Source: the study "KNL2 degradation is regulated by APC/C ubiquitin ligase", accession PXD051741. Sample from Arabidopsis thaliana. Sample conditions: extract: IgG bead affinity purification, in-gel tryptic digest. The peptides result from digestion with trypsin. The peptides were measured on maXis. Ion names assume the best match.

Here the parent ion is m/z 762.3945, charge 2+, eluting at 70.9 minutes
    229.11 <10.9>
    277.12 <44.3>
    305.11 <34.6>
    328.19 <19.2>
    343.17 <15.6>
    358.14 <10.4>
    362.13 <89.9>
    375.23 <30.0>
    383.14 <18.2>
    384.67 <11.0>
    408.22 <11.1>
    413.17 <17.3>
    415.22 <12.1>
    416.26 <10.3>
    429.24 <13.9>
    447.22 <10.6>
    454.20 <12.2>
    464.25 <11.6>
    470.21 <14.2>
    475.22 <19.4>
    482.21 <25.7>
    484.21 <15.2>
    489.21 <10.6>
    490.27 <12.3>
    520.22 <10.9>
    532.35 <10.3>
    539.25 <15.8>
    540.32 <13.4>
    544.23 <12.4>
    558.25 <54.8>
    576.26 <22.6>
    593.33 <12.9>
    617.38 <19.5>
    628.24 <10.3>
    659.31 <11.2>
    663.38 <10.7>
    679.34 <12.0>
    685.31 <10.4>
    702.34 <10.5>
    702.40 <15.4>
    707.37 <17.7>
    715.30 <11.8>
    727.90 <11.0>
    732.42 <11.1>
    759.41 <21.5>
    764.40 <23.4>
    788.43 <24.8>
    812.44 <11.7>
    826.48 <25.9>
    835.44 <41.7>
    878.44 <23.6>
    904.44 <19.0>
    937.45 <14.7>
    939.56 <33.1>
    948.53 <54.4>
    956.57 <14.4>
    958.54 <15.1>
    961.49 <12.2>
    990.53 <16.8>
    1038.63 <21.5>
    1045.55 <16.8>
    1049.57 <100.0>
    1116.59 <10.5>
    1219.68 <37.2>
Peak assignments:
  375.23 y3 +SIR
  593.33 y5 +FA
  707.37 y6 +N
  835.44 y7 +Q
  948.53 y8 +L
  1049.57 y9 +T
  1219.68 y11 +GL
  305.11 b2 +(+26)-DY
  362.13 b3 +G
  475.22 b4 +L
  576.26 b5 +T
  429.24 y4-NH3
  558.25 b5-H2O
  277.12 a2
  447.22 a4
Top hit: (+26)-DYGLTLQNFASIR (90%)
Calculated monoisotopic mass: 1522.7780 Da
Explained intensity: 44%
Protein's organism: Arabidopsis thaliana
Residues the ladder does not order: D1-Y2, F9-A10, S11-R13